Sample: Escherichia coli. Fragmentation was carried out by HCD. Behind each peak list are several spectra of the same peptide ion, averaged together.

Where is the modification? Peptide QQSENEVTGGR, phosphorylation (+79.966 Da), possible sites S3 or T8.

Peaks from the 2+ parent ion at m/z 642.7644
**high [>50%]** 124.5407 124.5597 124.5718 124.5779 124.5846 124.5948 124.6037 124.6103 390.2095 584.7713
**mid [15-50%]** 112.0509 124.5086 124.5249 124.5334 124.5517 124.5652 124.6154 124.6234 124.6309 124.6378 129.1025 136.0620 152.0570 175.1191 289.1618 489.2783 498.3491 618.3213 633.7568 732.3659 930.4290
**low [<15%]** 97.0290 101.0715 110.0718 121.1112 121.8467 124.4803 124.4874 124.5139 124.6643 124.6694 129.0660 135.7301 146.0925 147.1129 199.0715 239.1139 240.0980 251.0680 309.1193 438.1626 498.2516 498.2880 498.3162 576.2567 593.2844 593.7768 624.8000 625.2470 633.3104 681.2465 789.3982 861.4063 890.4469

S3 is the site: QQS[Phospho]ENEVTGGR. The evidence from y(4) at 390.2095, y(5) at 489.2783 and y(7) at 732.3659 fits S3 and not T8.

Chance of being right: 99%
Interpreted peaks:
101.0715 → a(1)
175.1191 → y(1)
239.1139 → b(2)-H2O
240.0980 → b(2)-NH3
289.1618 → y(3)
390.2095 → y(4)
489.2783 → y(5)
593.7768 → parent-H3PO4(2+)
618.3213 → y(6)
633.7568 → parent-H2O(2+)
732.3659 → y(7)
861.4063 → y(8)
930.4290 → y(9)-H3PO4